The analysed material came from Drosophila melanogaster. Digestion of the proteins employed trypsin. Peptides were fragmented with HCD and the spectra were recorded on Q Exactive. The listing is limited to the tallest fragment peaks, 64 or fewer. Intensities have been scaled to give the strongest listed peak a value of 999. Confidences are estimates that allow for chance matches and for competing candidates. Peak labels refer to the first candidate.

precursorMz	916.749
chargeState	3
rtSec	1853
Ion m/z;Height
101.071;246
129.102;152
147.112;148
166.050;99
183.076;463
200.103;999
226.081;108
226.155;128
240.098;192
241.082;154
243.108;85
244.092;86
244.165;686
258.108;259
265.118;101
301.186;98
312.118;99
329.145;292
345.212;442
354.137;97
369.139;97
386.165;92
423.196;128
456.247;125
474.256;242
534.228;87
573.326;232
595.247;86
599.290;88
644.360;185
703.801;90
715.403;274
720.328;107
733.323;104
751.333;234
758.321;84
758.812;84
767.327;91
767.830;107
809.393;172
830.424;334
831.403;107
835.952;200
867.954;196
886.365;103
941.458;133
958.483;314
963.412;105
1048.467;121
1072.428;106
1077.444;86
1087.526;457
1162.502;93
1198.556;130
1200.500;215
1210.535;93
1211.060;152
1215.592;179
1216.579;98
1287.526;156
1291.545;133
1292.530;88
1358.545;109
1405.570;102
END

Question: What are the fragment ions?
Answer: 147.112 y1 +K; 244.165 y2 +P; 345.212 y3 +T; 474.256 y4 +E; 573.326 y5 +V; 644.360 y6 +A; 715.403 y7 +A; 830.424 y8 +D; 958.483 y9 +Q; 1087.526 y10 +E; 1215.592 y11 +Q; 200.103 b2 +AQ; 329.145 b3 +E; 751.333 b7; 1048.467 b10 +PAE; 1162.502 b11 +N; 1291.545 b12 +E; 767.327 b14^2 +NQ; 129.102 y1-H2O; 226.155 y2-H2O; 456.247 y4-H2O; 941.458 y9-NH3; 1198.556 y11-NH3; 599.290 y11-H2O^2; 183.076 b2-NH3; 312.118 b3-NH3; 733.323 b7-H2O; 758.321 b14-H2O^2; 758.812 b14-NH3^2; 226.081 internal EN-H2O; 240.098 internal QE-H2O; 243.108 internal NQ; 244.092 internal EN; 258.108 internal QE; 386.165 internal QQE; 423.196 internal PTSH; 101.071 Q immonium; 767.830 b14^2 iso1

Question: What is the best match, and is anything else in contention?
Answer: {"AQEPTSHPAENENQQEQDAAVETPK": "high, 99%"}